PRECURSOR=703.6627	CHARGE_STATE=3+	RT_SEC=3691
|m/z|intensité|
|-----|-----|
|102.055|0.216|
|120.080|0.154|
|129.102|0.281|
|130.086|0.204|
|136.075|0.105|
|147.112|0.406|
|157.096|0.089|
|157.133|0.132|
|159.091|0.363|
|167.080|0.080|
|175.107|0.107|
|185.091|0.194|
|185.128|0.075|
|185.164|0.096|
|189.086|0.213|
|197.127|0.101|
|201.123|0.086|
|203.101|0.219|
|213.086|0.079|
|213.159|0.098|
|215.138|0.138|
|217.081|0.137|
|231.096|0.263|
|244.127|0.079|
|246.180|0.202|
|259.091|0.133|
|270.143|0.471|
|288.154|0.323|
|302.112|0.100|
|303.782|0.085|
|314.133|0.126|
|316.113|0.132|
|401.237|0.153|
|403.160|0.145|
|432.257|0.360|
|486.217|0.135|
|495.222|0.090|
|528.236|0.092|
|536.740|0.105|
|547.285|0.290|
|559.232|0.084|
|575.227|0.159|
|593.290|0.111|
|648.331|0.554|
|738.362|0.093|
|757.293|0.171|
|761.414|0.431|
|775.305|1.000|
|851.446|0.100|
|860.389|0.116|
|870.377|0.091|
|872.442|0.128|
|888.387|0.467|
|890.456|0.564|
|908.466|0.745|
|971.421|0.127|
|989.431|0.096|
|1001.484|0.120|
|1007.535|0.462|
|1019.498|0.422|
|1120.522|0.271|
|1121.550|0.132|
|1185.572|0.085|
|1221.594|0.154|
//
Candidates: {"DTDKDEAITTEELTDWVK": "very high, 99%"}
Elemental formula: C90H141N21O37
Monoisotopic mass: 2107.9797 Da
Explained intensity: 70%
Cleavages seen: 13 of 17
Precursor neutral mass: 2107.966 Da
Order not fixed by the main ion series: D1-T2, D3-D5, E6-A7
Assignments:
775.31	b7
890.46	y7
648.33	y5
888.39	b8
761.41	y6
1019.50	y8
147.11	y1
159.09	immonium W
432.26	y3
547.29	y4
129.10	y1-H2O
231.10	int(TE)
203.10	int(TT)
102.06	immonium E
189.09	a2
130.09	y1-NH3
246.18	y2
185.09	int(TT-H2O)
757.29	b7-H2O
575.23	b5
1221.59	y10
403.16	int(TDW)
215.14	int(IT)
217.08	b2
486.22	b9-H2O 2+
259.09	int(EE)
316.11	int(DEA)
157.13	int(AI-CO)
872.44	y7-H2O
971.42	b9-H2O
1001.48	y8-H2O
860.39	a8
175.11	int(TT-CO)
536.74	b10-H2O 2+
197.13	int(IT-H2O)
302.11	int(DW)
989.43	b9
870.38	b8-H2O
495.22	b9 2+
244.13	int(DK)
213.09	int(TE-H2O)
185.13	int(AI)

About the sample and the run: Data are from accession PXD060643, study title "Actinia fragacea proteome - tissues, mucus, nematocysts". Sample from Actinia fragacea. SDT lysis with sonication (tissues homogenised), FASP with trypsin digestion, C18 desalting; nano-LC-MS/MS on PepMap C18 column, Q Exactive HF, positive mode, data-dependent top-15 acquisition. Sample details: extract: SDT buffer protein extract, trypsin digest. Protease used: trypsin. The instrument in this experiment was Q Exactive HF; ions were fragmented by HCD.